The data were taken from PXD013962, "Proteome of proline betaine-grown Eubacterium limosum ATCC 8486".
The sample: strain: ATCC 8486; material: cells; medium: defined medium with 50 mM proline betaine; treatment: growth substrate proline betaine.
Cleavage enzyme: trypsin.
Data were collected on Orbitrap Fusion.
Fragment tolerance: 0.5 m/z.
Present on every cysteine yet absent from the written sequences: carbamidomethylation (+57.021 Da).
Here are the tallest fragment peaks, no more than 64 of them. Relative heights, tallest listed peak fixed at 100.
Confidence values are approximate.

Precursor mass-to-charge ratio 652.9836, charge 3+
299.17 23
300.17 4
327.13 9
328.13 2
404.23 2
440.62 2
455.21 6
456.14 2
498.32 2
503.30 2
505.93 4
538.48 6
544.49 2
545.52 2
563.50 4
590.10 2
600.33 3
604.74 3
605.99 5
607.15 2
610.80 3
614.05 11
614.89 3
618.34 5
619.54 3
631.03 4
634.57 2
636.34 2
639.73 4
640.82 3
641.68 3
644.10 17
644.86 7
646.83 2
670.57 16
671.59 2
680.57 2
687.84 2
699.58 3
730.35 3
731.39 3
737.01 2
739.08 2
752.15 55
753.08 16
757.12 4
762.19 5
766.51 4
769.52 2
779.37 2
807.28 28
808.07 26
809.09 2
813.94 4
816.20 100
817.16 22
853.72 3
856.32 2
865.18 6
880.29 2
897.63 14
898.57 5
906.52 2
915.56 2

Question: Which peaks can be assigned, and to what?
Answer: {"816.20": "y13++", "752.15": "y12++", "807.28": "y13-H2O++ or y13-NH3++", "299.17": "a2", "670.57": "y11++", "897.63": "y14++ or y7", "614.05": "y10++", "327.13": "b2", "455.21": "b3", "618.34": "b4", "505.93": "y8++", "563.50": "y9++", "731.39": "b5", "619.54": "b4 isotope", "600.33": "b4-H2O", "769.52": "y6", "456.14": "b3 isotope"}

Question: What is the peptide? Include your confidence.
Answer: {"YYQYLTDLQDQHIEK": "99%"}

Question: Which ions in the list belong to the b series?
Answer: b2, b3, b4 and b5.

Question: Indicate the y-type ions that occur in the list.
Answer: y6, y8, y9, y10, y11, y12 and y13.

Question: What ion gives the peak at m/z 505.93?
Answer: That peak, m/z 505.93, is y8++: the last 8 residues (LQDQHIEK), charge 2+.